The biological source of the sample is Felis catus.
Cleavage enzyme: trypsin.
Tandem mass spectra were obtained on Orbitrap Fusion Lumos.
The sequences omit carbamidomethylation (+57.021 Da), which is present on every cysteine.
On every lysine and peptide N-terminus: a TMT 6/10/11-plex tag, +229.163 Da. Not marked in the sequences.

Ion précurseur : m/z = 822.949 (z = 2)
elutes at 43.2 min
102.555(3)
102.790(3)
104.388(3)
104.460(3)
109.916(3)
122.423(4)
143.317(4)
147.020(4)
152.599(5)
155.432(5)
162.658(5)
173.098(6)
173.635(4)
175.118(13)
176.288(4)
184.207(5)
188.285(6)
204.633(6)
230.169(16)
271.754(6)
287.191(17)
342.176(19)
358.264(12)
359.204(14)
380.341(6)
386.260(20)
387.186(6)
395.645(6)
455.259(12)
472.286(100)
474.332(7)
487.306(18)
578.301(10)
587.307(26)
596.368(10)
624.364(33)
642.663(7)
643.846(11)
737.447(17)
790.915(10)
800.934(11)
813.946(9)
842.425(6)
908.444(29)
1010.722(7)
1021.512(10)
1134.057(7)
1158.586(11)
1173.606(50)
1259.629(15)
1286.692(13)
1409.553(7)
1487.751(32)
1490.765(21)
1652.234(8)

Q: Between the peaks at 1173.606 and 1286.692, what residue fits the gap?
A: The match is leucine or isoleucine (L/I): gap 113.086, residue mass 113.084.

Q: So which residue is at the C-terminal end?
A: Arginine, written R.

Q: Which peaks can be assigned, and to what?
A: 175.118 is y1 +R, 359.204 is y3 +PS, 472.286 is y4 +L, 587.307 is y5 +D, 908.444 is y8 +GYT, 1158.586 is y10 +HI, 1259.629 is y11 +T, 287.191 is b1 +G, 386.260 is b2 +V, 487.306 is b3 +T, 624.364 is b4 +H, 737.447 is b5 +I, 1173.606 is b9, 1286.692 is b10 +L, 643.846 is b10^2, 342.176 is y3-NH3, 455.259 is y4-NH3, 578.301 is b9-H2O^2, 358.264 is a2, 596.368 is a4, 813.946 is p-H2O^2, 230.169 is tag ion

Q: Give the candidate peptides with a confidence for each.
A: GVTHIGYTDLPSR 99%